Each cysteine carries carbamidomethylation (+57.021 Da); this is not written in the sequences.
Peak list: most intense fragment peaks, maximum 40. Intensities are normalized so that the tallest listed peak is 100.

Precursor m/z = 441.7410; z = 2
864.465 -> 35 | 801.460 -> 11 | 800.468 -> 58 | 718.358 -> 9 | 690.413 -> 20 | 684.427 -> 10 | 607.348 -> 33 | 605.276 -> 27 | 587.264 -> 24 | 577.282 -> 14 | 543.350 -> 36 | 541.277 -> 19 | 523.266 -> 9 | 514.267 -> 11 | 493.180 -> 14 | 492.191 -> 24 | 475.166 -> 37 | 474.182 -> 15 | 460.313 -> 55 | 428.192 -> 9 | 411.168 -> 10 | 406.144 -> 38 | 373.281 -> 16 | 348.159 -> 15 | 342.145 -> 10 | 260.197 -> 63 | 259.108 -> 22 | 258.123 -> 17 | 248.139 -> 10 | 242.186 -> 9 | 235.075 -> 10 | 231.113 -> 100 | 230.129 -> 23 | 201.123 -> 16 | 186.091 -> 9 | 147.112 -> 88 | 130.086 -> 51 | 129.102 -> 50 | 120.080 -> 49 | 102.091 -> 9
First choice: QFM(ox)SLLK - 99%
Mods: oxidation on M3
Molecular formula: C40H67N9O11S
Calculated mass: 881.4681 Da
Error: -0.7 ppm
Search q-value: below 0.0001
What each peak is:
864.465 -> 35 ? | 801.460 -> 11 ? | 800.468 -> 58 ? | 718.358 -> 9 b6-18 | 690.413 -> 20 ? | 684.427 -> 10 ? | 607.348 -> 33 y5 | 605.276 -> 27 b5-18 | 587.264 -> 24 ? | 577.282 -> 14 ? | 543.350 -> 36 y5-64 | 541.277 -> 19 ? | 523.266 -> 9 ? | 514.267 -> 11 ? | 493.180 -> 14 b4-17 | 492.191 -> 24 b4-18 | 475.166 -> 37 ? | 474.182 -> 15 ? | 460.313 -> 55 y4 | 428.192 -> 9 ? | 411.168 -> 10 ? | 406.144 -> 38 b3-17 | 373.281 -> 16 y3 | 348.159 -> 15 internal M(ox)SL | 342.145 -> 10 ? | 260.197 -> 63 y2 | 259.108 -> 22 b2-17 | 258.123 -> 17 b2-18 | 248.139 -> 10 a2 | 242.186 -> 9 y2-18 | 235.075 -> 10 internal M(ox)S | 231.113 -> 100 ? | 230.129 -> 23 ? | 201.123 -> 16 internal SL | 186.091 -> 9 ? | 147.112 -> 88 y1 | 130.086 -> 51 y1-17 | 129.102 -> 50 y1-18 | 120.080 -> 49 immonium F | 102.091 -> 9 ?

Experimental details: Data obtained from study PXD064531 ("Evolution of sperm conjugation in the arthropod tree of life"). Experimental condition: organism: Cuerna striata; material: spermatostyles (pooled from several males); extract: SDS-PAGE gel slice, in-gel tryptic digest; fraction: gel slice 2. The digestion used trypsin. Note that the instrument was Orbitrap Fusion Lumos.